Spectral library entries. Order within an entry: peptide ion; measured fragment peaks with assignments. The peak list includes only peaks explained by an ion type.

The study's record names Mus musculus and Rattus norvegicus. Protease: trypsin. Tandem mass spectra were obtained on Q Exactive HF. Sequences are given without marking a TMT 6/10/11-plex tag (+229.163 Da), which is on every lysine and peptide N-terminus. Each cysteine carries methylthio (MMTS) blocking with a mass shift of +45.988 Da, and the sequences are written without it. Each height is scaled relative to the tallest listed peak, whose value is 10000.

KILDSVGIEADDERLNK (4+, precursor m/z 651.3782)
Peak: 230.169 / 10000 "intact tag"
Peak: 294.216 / 732 "b1++"
Peak: 350.758 / 645 "b2++"
Peak: 376.273 / 3479 "y1"
Peak: 380.253 / 881 "y4++"
Peak: 407.299 / 800 "b3++"
Peak: 444.774 / 6765 "y5++"
Peak: 464.813 / 4688 "b4++"
Peak: 490.315 / 711 "y2"
Peak: 502.288 / 921 "y6++"
Peak: 508.329 / 795 "b5++"
Peak: 557.863 / 628 "b6++"
Peak: 586.373 / 1841 "b7++"
Peak: 587.425 / 819 "b1"
Peak: 595.319 / 740 "y8++"
Peak: 603.398 / 805 "y3"
Peak: 642.909 / 921 "b8++"
Peak: 707.437 / 807 "b9++"
Peak: 744.892 / 362 "y11++"
Peak: 800.464 / 363 "b11++"
Peak: 837.941 / 1235 "y13++"
Peak: 857.978 / 2947 "b12++"
Peak: 928.621 / 294 "b4"
Assignment confidence: 99%

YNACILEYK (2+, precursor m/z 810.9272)
Peak: 136.075 / 1121 "immonium Y"
Peak: 230.169 / 10000 "intact tag"
Peak: 365.236 / 1072 "a1"
Peak: 376.273 / 1728 "y1"
Peak: 393.231 / 1678 "b1"
Peak: 479.279 / 240 "a2"
Peak: 507.274 / 1766 "b2"
Peak: 539.336 / 1198 "y2"
Peak: 550.317 / 720 "a3"
Peak: 578.309 / 992 "b3"
Peak: 668.378 / 669 "y3"
Peak: 699.312 / 178 "a4"
Peak: 727.303 / 875 "b4"
Peak: 781.460 / 742 "y4"
Peak: 801.918 / 424 "parent-H2O++"
Peak: 840.389 / 846 "b5"
Peak: 894.545 / 423 "y5"
Peak: 953.473 / 748 "b6"
Peak: 1043.546 / 576 "y6"
Peak: 1082.513 / 1043 "b7"
Peak: 1228.622 / 439 "y8"
Assignment confidence: 99%

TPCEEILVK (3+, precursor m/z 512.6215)
Peak: 219.061 / 462 "int(PC-CO)"
Peak: 230.169 / 5259 "intact tag"
Peak: 241.080 / 510 "int(EE-H2O)"
Peak: 247.055 / 481 "int(PC)"
Peak: 259.091 / 420 "int(EE)"
Peak: 303.221 / 2045 "a1"
Peak: 331.215 / 4424 "b1"
Peak: 359.246 / 202 "y1-NH3"
Peak: 376.097 / 357 "int(PCE)"
Peak: 376.273 / 8384 "y1"
Peak: 400.273 / 186 "a2"
Peak: 475.341 / 10000 "y2"
Peak: 505.138 / 283 "int(PCEE)"
Peak: 549.269 / 663 "a3"
Peak: 577.264 / 1920 "b3"
Peak: 588.424 / 4839 "y3"
Peak: 678.311 / 1414 "a4"
Peak: 701.508 / 503 "y4"
Peak: 706.305 / 3813 "b4"
Peak: 807.353 / 1783 "a5"
Peak: 835.347 / 9590 "b5"
Peak: 920.437 / 479 "a6"
Peak: 948.431 / 2827 "b6"
Peak: 1061.519 / 368 "b7"
Assignment confidence: 99%

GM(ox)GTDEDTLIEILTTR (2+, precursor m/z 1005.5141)
Peak: 158.091 / 362 "y1-NH3"
Peak: 175.118 / 511 "y1"
Peak: 230.168 / 1039 "intact tag"
Peak: 259.138 / 116 "y2-NH3"
Peak: 259.195 / 156 "a1"
Peak: 276.165 / 113 "y2"
Peak: 287.190 / 432 "b1"
Peak: 377.212 / 142 "y3"
Peak: 528.295 / 117 "b4-CH4SO"
Peak: 603.377 / 456 "y5"
Peak: 643.320 / 688 "b5-CH4SO"
Peak: 887.390 / 671 "b7-CH4SO"
Peak: 958.596 / 114 "y8"
Peak: 973.512 / 10000 "parent-CH4SO++"
Peak: 988.437 / 274 "b8-CH4SO"
Peak: 996.503 / 320 "parent-H2O++"
Peak: 1059.632 / 546 "y9"
Peak: 1303.704 / 374 "y11"
Assignment confidence: 99%